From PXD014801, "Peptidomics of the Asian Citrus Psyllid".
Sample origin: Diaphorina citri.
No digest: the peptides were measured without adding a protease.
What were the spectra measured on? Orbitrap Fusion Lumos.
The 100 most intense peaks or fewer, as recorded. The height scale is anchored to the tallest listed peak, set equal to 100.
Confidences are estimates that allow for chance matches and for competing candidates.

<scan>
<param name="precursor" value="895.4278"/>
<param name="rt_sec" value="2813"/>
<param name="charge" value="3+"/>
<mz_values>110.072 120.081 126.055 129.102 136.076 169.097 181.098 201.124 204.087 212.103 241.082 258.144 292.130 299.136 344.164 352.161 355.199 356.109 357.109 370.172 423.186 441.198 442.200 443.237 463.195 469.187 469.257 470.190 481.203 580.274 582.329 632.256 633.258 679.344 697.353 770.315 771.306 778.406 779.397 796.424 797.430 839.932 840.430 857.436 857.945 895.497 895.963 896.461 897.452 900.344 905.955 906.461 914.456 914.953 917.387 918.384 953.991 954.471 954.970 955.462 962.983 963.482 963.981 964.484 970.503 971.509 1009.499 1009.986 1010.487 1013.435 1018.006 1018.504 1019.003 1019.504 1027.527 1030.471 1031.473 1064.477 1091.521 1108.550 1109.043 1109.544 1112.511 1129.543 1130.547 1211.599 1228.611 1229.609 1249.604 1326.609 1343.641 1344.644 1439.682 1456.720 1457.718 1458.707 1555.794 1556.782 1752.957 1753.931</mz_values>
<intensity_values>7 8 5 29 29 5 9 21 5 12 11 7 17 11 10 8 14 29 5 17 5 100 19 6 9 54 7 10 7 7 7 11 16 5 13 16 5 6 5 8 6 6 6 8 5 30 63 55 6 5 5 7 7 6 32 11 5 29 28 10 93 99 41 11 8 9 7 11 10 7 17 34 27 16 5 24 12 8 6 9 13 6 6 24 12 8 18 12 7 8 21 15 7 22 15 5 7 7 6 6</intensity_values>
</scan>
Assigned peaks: 633.258 = y5+; 770.315 = y6+ +H; 917.387 = y7+ +F; 1030.471 = y8+ +I; 1129.543 = y9+ +V; 1228.611 = y10+ +V; 1343.641 = y11+ +D; 1456.720 = y12+ +L; 1555.794 = y13+ +V; 778.406 = y13++; 857.436 = y15++ +SA; 914.456 = y16++ +N; 962.983 = y17++ +P; 1108.550 = y19++ +YQ; 241.082 = b2+ +(-17.03)-QE; 356.109 = b3+ +D; 469.187 = b4+ +I; 632.256 = b5+ +Y; 1013.435 = y8-NH3+; 1112.511 = y9-NH3+; 1211.599 = y10-NH3+; 1326.609 = y11-NH3+; 1439.682 = y12-NH3+; 905.955 = y16-NH3++; 953.991 = y17-H2O++; 954.471 = y17-NH3++; 1018.504 = y18-NH3++; 1018.006 = b18-NH3++; 441.198 = a4+; 212.103 = PN internal; 258.144 = SAV internal; 292.130 = YQ internal; 299.136 = PNS internal; 370.172 = PNSA internal; 582.329 = PNSAVL internal; 110.072 = imm(H); 120.081 = imm(F); 136.076 = imm(Y); 357.109 = b3+ iso1; 442.200 = a4+ iso1; 470.190 = b4+ iso1; 857.945 = y15++ iso1; 906.461 = y16-NH3++ iso1; 914.953 = y16++ iso1; 918.384 = y7+ iso1; 954.970 = y17-NH3++ iso1; 963.482 = y17++ iso1; 963.981 = y17++ iso2; 964.484 = y17++ iso3; 1019.003 = y18-NH3++ iso1; 1019.504 = y18-NH3++ iso2; 1031.473 = y8+ iso1; 1109.043 = y19++ iso1; 1109.544 = y19++ iso2; 1130.547 = y9+ iso1; 1229.609 = y10+ iso1; 1344.644 = y11+ iso1; 1457.718 = y12+ iso1
Hits:
* (-17.03)-QEDIYQPNSAVLDVVIFHRDDNN (very high, 99%)
Theoretical neutral mass: 2683.2514 Da
Explained intensity: 71%
Bonds covered: 16 of 22
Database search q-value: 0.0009
Source protein: Allergen Cr-PI (LOC103514781, A0A1S4EI64)
Protein positions: 992-1014
Precursor neutral mass: 2683.262 Da